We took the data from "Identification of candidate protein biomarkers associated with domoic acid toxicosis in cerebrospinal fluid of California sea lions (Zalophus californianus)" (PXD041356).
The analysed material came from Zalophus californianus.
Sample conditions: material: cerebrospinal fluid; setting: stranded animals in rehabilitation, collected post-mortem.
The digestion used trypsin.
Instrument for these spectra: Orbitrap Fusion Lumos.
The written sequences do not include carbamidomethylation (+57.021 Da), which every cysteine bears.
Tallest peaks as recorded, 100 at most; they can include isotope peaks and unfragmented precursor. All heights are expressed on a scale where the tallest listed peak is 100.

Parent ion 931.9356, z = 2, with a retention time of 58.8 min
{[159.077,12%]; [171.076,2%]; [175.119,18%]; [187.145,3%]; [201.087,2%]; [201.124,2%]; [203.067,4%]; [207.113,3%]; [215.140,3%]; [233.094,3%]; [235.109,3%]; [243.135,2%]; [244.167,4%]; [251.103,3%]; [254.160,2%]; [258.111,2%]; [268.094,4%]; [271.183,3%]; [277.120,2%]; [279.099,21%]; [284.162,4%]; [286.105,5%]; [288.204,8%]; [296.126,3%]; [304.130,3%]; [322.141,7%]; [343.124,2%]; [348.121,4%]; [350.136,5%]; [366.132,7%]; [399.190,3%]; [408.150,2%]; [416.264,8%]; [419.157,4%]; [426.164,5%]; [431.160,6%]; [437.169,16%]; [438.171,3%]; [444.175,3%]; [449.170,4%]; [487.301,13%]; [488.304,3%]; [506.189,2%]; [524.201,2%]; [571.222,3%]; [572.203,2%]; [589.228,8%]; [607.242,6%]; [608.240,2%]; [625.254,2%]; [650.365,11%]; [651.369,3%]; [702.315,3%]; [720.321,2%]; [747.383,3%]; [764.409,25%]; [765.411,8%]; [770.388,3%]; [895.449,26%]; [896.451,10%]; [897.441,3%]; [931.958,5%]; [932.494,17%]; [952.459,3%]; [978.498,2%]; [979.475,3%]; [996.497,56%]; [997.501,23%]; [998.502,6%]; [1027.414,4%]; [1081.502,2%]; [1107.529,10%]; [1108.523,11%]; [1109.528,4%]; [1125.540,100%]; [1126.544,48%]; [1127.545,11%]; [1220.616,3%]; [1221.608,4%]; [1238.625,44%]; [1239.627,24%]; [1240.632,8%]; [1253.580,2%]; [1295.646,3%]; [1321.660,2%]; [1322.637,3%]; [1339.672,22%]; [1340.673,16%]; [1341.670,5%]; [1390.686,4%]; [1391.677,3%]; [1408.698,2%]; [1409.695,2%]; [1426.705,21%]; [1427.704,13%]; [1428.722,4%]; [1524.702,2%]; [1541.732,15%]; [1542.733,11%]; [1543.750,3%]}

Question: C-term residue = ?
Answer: That is arginine (R).

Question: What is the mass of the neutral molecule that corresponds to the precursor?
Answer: 1861.857 Da, where the mass equals 2 times (m/z − 1.00728).

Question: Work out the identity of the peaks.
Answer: y1 +R at 175.119 | y2 +I at 288.204 | y3 +Q at 416.264 | y4 +A at 487.301 | y5 +Y at 650.365 | y6 +N at 764.409 | y7 +M at 895.449 | y8 +T at 996.497 | y9 +E at 1125.540 | y10 +I at 1238.625 | y11 +T at 1339.672 | y12 +S at 1426.705 | y13 +D at 1541.732 | b2 +SA at 159.077 | b3 +Y at 322.141 | b4 +D at 437.169 | b5 +S at 524.201 | b6 +T at 625.254 | y6-NH3 at 747.383 | y8-NH3 at 979.475 | y9-H2O at 1107.529 | y9-NH3 at 1108.523 | y10-H2O at 1220.616 | y10-NH3 at 1221.608 | y11-H2O at 1321.660 | y11-NH3 at 1322.637 | y12-H2O at 1408.698 | y13-NH3 at 1524.702 | b3-H2O at 304.130 | b4-H2O at 419.157 | b5-H2O at 506.189 | b6-H2O at 607.242 | b7-H2O at 720.321 | internal TI-CO at 187.145 | internal DS at 203.067 | internal AY-CO at 207.113 | internal TI at 215.140 | internal AY at 235.109 | internal IE at 243.135 | internal YD-CO at 251.103 | internal YD at 279.099 | internal YDS-H2O at 348.121 | internal AYD at 350.136 | internal YDS at 366.132 | b4 M+1 at 438.171 | y4 M+1 at 488.304 | b6-H2O M+1 at 608.240 | y5 M+1 at 651.369 | y6 M+1 at 765.411 | y7 M+1 at 896.451 | y8 M+1 at 997.501 | y8 M+2 at 998.502 | y9-NH3 M+1 at 1109.528 | y9 M+1 at 1126.544 | y9 M+2 at 1127.545 | y10 M+1 at 1239.627 | y10 M+2 at 1240.632 | y11 M+1 at 1340.673 | y11 M+2 at 1341.670 | y12-H2O M+1 at 1409.695 | y12 M+1 at 1427.704 | y13 M+1 at 1542.733

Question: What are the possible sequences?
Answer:
  SAYDSTIETMNYAQIR (very high, 99%)

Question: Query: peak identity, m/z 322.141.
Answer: Peak at m/z 322.141, assigned b3: the first 3 residues (SAY), charge 1+.

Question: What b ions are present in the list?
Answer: b2, b3, b4, b5 and b6.

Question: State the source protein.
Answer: ATP-citrate synthase (ACLY, A0A6J2FPJ3), residues 577 to 592.